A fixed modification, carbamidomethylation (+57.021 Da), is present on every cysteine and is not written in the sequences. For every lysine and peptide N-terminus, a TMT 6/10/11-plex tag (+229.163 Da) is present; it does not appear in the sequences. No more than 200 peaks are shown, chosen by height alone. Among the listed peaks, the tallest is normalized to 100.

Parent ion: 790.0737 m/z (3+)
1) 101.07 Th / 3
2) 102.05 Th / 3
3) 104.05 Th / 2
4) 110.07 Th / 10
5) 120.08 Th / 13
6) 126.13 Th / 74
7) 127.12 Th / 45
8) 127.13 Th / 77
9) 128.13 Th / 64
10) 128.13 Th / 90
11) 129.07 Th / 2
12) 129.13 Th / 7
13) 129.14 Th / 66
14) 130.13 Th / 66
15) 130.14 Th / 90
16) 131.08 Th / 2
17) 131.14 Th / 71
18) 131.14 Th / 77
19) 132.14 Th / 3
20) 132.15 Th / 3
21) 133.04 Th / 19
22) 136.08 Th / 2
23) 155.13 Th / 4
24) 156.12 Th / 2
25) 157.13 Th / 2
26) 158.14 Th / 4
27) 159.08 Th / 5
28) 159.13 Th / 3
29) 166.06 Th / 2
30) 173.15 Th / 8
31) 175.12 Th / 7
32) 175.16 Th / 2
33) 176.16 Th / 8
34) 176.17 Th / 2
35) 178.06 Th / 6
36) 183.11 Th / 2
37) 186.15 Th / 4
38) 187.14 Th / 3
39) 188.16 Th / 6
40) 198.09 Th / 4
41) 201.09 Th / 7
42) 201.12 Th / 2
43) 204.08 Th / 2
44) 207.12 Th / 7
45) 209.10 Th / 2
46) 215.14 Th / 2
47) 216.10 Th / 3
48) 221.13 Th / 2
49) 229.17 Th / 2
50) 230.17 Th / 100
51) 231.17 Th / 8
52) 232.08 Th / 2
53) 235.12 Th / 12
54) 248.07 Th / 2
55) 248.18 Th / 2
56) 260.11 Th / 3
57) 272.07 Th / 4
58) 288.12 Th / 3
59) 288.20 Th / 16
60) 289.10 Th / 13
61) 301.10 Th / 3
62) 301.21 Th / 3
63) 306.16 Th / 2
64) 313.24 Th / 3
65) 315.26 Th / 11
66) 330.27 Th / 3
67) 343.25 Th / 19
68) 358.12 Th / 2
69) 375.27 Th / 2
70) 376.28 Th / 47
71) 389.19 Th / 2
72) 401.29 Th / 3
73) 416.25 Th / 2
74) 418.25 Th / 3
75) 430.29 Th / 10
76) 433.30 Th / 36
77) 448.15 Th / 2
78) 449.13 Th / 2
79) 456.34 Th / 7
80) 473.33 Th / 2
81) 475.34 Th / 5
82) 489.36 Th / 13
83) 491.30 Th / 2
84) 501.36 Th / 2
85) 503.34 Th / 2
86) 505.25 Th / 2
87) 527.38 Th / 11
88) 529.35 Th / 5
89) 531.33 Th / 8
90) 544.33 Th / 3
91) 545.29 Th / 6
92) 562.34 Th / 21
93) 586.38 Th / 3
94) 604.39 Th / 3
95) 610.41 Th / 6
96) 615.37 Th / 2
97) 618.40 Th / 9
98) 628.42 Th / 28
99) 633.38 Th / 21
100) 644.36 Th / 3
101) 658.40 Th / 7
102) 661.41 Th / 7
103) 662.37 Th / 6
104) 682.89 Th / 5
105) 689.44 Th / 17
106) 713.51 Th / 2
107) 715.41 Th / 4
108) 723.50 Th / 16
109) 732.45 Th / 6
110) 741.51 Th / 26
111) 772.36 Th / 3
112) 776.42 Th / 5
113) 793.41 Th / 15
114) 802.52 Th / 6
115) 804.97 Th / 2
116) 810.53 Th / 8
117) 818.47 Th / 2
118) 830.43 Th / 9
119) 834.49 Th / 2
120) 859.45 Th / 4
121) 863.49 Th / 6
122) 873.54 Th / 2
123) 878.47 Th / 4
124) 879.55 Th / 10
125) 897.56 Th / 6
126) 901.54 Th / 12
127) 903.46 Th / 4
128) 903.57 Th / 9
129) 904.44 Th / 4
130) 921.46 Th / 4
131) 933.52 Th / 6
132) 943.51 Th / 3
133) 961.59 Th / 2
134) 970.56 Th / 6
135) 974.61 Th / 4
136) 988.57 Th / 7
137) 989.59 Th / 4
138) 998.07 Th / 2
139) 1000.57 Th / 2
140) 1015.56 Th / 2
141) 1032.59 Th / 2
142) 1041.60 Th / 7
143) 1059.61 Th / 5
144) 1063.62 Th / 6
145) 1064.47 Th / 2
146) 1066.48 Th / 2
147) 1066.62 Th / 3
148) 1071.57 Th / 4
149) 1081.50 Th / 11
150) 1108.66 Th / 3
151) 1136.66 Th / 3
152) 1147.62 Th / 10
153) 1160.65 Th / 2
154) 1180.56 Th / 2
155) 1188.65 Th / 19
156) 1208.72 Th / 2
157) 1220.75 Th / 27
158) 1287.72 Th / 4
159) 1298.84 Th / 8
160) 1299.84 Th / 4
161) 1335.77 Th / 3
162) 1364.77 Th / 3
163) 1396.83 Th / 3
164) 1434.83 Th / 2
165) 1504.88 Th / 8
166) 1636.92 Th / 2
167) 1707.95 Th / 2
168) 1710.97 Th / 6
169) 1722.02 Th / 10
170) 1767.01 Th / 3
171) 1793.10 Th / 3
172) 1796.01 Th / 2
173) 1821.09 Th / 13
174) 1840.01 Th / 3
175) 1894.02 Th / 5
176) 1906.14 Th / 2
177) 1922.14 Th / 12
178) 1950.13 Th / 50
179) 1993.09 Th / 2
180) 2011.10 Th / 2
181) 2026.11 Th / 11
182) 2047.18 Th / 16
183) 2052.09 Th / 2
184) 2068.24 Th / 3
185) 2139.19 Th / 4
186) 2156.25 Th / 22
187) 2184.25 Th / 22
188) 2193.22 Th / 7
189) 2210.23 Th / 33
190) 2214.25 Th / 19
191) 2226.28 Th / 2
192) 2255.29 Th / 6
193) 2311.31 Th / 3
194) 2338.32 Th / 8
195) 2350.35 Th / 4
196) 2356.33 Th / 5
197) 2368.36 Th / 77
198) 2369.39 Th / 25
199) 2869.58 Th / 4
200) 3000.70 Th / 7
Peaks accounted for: 230.17 (cleaved tag) | 128.13 (reporter) | 130.14 (reporter) | 127.13 (reporter) | 131.14 (reporter) | 126.13 (reporter) | 131.14 (reporter) | 130.13 (reporter) | 129.14 (reporter) | 128.13 (reporter) | 376.28 (y1) | 127.12 (reporter) | 433.30 (y2) | 628.42 (b4) | 741.51 (b5) | 633.38 (y4) | 562.34 (y3) | 343.25 (b1) | 1188.65 (b9) | 133.04 (imm. C(cam)) | 723.50 (b5-H2O) | 793.41 (y5) | 901.54 (b6) | 527.38 (b3) | 315.26 (a1) | 1081.50 (y7) | 231.17 (cleaved tag M+1) | 456.34 (b2) | 129.13 (reporter) | 1041.60 (b8-H2O) | 988.57 (b7) | 610.41 (b4-H2O) | 970.56 (b7-H2O) | 1059.61 (b8) | 904.44 (y6-NH3) | 921.46 (y6) | 1287.72 (b10) | 903.46 (y6-H2O) | 102.05 (imm. E) | 288.12 (int SAE) | 544.33 (y3-H2O) | 101.07 (imm. Q) | 132.14 (reporter M+1) | 132.15 (reporter M+1) | 873.54 (a6) | 449.13 (int CQC) | 713.51 (a5) | 1064.47 (y7-NH3) | 1180.56 (y8) | 1160.65 (a9) | 615.37 (y4-H2O) | 448.15 (int CSAE)
Possible sequences: {"LLATLCSAEVCQCAEGK": 0.99}
Formula: C93[13C]8H172N24[15N]2O32S3
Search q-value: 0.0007
Observed mass: 2367.199 Da

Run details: Sample origin: Homo sapiens. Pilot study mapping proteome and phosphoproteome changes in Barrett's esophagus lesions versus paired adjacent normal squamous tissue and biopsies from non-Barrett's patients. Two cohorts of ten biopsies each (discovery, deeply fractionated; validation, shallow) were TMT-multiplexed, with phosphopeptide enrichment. Sample conditions: material: esophageal biopsy; multiplexed: Barrett's esophagus, paired adjacent normal and non-Barrett's control biopsies. The protease here was trypsin. Acquired on Q Exactive HF-X. Where isotope peaks gave a fragment's charge, it was converted to its singly charged m/z.